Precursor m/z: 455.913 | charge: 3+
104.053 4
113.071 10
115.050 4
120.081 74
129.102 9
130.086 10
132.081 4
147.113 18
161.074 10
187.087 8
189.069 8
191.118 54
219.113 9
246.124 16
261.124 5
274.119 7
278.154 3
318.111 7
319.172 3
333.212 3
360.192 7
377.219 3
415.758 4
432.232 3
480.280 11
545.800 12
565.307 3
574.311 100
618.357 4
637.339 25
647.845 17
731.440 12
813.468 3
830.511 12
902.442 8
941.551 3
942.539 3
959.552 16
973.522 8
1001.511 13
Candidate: AFGMEVLRESVK [0.99]
Chemical formula: C60H100N16O18S
Cleavages seen: 9 of 11
Protein: Uncharacterized protein (Amuc_0513, B2UNY1)
Protein positions: 651-662
Species: Akkermansia muciniphila
Measured neutral mass: 1364.717 Da
Residues the ladder does not order: R8-E9, S10-V11
Peak assignments: immonium M at 104.05 | immonium F at 120.08 | y1-H2O at 129.10 | y1-NH3 at 130.09 | y1 at 147.11 | int(GM-CO) at 161.07 | int(GM) at 189.07 | a2 at 191.12 | b2 at 219.11 | int(GME) at 318.11 | y3 at 333.21 | y7(2+) at 415.76 | y11(3+) at 432.23 | y8(2+) at 480.28 | y9(2+) at 545.80 | y10-H2O(2+) at 565.31 | y10(2+) at 574.31 | y5 at 618.36 | y11(2+) at 647.85 | y6 at 731.44 | y7 at 830.51 | y8 at 959.55

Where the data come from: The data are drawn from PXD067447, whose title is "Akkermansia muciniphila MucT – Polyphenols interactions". The sample originates from Akkermansia muciniphila ATCC BAA-835. Experimental condition: strain: MucT (ATCC BAA-835); material: cells; medium: basal medium; treatment: vehicle control; time: 21 h. The digestion used trypsin. The mass spectrometer used was Orbitrap Exploris 480, with HCD as the fragmentation method.